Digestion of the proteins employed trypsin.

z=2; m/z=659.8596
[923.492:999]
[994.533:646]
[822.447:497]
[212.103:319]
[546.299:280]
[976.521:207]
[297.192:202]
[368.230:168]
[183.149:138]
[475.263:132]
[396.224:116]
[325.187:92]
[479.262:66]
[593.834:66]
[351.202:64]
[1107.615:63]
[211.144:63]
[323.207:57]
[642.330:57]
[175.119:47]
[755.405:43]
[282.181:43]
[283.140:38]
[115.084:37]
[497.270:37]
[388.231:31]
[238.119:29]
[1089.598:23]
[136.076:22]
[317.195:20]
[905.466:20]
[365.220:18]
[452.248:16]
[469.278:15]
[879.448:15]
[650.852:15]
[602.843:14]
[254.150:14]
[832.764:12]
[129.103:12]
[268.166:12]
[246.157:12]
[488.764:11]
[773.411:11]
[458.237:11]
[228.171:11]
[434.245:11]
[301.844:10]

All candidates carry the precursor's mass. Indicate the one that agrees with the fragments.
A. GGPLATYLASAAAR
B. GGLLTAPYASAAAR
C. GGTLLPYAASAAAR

Final answer: A, GGPLATYLASAAAR. Matched b and y ions per candidate: 15 for A, 8 for B and 8 for C.

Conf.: 0.99
Identified fragments:
  175.12 y1
  246.16 y2
  317.20 y3
  388.23 y4
  475.26 y5
  546.30 y6
  822.45 y8
  923.49 y9
  994.53 y10
  1107.62 y11
  602.84 y12^2
  212.10 b3
  325.19 b4
  396.22 b5
  497.27 b6
  458.24 y5-NH3
  976.52 y10-H2O
  488.76 y10-H2O^2
  1089.60 y11-H2O
  593.83 y12-H2O^2
  479.26 b6-H2O
  642.33 b7-H2O
  755.41 b8-H2O
  297.19 a4
  368.23 a5
  469.28 a6
  650.85 p-H2O^2
  183.15 internal PL-CO
  211.14 internal PL
  268.17 internal GPL
  282.18 internal PLA
  136.08 immonium Y